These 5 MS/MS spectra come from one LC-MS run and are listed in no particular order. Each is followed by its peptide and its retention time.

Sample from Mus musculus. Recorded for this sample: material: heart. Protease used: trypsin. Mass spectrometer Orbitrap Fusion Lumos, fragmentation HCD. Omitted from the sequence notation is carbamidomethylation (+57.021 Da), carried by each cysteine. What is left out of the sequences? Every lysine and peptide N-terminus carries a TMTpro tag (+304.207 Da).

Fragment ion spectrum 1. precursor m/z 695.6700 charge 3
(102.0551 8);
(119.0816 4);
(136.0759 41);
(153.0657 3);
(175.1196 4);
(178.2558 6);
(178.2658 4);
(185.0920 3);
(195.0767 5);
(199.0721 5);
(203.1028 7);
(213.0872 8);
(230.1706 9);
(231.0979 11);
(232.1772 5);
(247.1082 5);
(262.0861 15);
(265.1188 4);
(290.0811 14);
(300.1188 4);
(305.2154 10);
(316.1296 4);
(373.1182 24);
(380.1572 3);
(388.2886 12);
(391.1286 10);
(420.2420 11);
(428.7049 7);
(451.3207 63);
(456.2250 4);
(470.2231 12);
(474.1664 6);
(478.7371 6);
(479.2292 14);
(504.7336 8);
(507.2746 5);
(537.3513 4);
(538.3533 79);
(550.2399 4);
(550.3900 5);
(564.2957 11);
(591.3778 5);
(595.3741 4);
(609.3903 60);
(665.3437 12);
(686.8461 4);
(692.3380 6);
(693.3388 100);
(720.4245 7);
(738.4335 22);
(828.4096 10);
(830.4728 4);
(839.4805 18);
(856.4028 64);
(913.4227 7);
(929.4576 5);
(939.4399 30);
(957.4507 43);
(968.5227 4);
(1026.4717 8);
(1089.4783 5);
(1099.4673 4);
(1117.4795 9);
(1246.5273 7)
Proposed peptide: DSGEYTCETEASK, 99%
Labelled peaks:
Imm-E: 102.0551
Imm-Y: 136.0759
ET-CO internal: 203.1028
ET-H2O internal: 213.0872
ET internal: 231.0979
YT-H2O internal: 247.1082
TC internal: 262.0861
YT internal: 265.1188
CE internal: 290.0811
intact tag: 305.2154
TCE-H2O internal: 373.1182
TCE internal: 391.1286
b1: 420.2420
y1: 451.3207
b2: 507.2746
y2: 538.3533
b3: 564.2957
y3-H2O: 591.3778
y3: 609.3903
a4: 665.3437
b4: 693.3388
y4-H2O: 720.4245
y4: 738.4335
a5: 828.4096
y5: 839.4805
b5: 856.4028
a6: 929.4576
b6-H2O: 939.4399
b6: 957.4507
y6: 968.5227
b7-H2O: 1099.4673
b7: 1117.4795
b8: 1246.5273
tR = 26.0 min

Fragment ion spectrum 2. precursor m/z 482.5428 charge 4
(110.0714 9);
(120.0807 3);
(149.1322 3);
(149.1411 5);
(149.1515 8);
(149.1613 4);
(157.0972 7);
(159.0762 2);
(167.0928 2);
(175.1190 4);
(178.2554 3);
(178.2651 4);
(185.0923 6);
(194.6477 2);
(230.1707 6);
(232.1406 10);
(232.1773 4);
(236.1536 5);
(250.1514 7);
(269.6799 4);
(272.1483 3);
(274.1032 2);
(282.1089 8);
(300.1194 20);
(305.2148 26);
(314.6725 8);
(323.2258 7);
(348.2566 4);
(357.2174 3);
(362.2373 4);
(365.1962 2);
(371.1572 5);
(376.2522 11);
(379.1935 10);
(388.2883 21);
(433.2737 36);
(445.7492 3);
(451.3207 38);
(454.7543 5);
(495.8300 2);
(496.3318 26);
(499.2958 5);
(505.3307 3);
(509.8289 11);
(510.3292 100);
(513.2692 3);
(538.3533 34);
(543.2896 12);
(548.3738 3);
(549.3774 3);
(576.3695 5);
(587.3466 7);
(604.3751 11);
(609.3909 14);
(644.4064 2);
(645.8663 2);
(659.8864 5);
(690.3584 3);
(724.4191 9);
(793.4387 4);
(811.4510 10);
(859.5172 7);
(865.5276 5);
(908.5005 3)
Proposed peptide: AGPGKPSDASK, 99%
Labelled peaks:
PS-CO internal: 157.0972
AS internal: 159.0762
PS internal: 185.0923
y2++: 269.6799
SDA internal: 274.1032
PSD-H2O internal: 282.1089
PSD internal: 300.1194
intact tag: 305.2148
a1: 348.2566
PSDA internal: 371.1572
b1: 376.2522
b2: 433.2737
y6-H2O++: 445.7492
y1: 451.3207
y6++: 454.7543
b5++: 510.3292
y2: 538.3533
b4: 587.3466
y3: 609.3909
GPGK internal: 644.4064
b8++: 659.8864
y4: 724.4191
y5-H2O: 793.4387
y5: 811.4510
y6: 908.5005
tR = 22.6 min

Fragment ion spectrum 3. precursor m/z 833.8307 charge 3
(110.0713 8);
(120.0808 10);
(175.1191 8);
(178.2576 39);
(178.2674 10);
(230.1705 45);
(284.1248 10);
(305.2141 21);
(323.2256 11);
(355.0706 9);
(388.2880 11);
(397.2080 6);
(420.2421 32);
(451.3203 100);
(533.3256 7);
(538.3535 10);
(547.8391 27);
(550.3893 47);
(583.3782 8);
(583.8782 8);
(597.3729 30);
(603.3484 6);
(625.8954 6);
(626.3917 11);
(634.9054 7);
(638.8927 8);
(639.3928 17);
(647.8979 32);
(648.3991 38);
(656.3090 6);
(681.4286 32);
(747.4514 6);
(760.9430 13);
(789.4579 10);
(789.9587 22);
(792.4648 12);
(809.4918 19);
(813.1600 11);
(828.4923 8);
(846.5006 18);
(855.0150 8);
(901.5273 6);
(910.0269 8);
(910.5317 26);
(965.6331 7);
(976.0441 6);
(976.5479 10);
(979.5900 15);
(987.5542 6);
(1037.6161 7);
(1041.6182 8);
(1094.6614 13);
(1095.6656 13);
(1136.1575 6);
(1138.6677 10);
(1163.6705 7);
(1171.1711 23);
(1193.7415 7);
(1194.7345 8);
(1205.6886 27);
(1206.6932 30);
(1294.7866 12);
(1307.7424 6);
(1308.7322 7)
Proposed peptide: DLKEVTPEGLQMVK, 99%
Labelled peaks:
PEG internal: 284.1248
intact tag: 305.2141
PEGL internal: 397.2080
b1: 420.2421
y1: 451.3203
b2: 533.3256
b4++: 547.8391
y2: 550.3893
b5++: 597.3729
y8++: 603.3484
b6-H2O++: 638.8927
b6++: 647.8979
b6++ M+1: 648.3991
PEGLQM internal: 656.3090
y3: 681.4286
b8++: 760.9430
b9++: 789.4579
y4-NH3: 792.4648
y4: 809.4918
b11++: 910.0269
b3: 965.6331
y6: 979.5900
b4: 1094.6614
b4 M+1: 1095.6656
b5: 1193.7415
b5 M+1: 1194.7345
y8: 1205.6886
y8 M+1: 1206.6932
b6: 1294.7866
tR = 69.1 min

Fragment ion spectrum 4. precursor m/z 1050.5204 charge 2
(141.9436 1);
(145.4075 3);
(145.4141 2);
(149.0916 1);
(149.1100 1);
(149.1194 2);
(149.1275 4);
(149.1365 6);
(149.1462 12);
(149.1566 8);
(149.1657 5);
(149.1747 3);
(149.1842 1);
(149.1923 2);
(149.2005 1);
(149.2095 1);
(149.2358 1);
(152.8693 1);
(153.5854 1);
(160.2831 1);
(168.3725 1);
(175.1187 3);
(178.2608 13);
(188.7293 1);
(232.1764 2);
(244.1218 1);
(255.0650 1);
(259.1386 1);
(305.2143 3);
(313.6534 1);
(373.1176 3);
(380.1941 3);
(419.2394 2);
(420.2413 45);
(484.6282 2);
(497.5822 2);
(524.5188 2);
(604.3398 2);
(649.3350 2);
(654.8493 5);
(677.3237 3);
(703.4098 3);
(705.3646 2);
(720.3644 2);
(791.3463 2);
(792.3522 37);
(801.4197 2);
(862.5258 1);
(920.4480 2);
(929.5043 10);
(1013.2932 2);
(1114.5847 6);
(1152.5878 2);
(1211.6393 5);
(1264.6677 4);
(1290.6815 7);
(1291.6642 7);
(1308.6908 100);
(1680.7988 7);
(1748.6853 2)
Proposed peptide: DPCDPPGQPEVTNITR, 99%
Labelled peaks:
y1: 175.1187
y2-NH3: 259.1386
intact tag: 305.2143
PCD internal: 373.1176
PPGQ internal: 380.1941
b1: 420.2413
y5: 604.3398
a3: 649.3350
y12++: 654.8493
b3: 677.3237
y6: 703.4098
b4: 792.3522
y8: 929.5043
y10: 1114.5847
y11: 1211.6393
y12-H2O: 1290.6815
y12-NH3: 1291.6642
y12: 1308.6908
y15: 1680.7988
tR = 39.5 min

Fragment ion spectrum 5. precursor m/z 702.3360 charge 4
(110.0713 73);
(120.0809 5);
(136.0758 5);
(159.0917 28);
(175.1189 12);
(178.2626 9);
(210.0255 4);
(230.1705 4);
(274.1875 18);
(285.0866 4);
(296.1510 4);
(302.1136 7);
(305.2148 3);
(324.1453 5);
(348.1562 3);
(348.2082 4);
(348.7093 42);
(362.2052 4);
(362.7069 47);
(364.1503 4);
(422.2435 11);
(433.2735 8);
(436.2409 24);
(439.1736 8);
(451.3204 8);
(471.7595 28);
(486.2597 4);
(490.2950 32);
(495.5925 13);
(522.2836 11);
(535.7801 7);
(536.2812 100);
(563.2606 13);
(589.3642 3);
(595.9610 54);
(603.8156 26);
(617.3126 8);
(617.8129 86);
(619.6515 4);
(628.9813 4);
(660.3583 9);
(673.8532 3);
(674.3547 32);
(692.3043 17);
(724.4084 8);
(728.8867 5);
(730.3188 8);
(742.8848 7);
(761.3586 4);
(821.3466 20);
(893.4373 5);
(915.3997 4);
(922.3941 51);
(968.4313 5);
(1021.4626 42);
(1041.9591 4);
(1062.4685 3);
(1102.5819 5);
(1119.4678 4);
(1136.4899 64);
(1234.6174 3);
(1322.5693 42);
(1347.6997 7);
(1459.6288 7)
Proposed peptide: QGPHFAEYLHWDVTEECEVR, 99%
Labelled peaks:
Imm-H: 110.0713
Imm-F: 120.0809
Imm-Y: 136.0758
Imm-W: 159.0917
y1: 175.1189
y2: 274.1875
HW-CO internal: 296.1510
WD internal: 302.1136
intact tag: 305.2148
HW internal: 324.1453
FAE internal: 348.1562
b4++: 362.7069
AEY internal: 364.1503
b1: 433.2735
b5++: 436.2409
HWD internal: 439.1736
b6++: 471.7595
b2: 490.2950
b10+++: 495.5925
b7++: 536.2812
y4: 563.2606
b12+++: 595.9610
b8++: 617.8129
b13+++: 628.9813
b9++: 674.3547
y5: 692.3043
b4: 724.4084
y11++: 730.3188
b10++: 742.8848
y6: 821.3466
b12++: 893.4373
y7: 922.3941
y15++: 968.4313
y8: 1021.4626
y16++: 1041.9591
y9-NH3: 1119.4678
y9: 1136.4899
b8: 1234.6174
y10: 1322.5693
b9: 1347.6997
y11: 1459.6288
tR = 66.9 min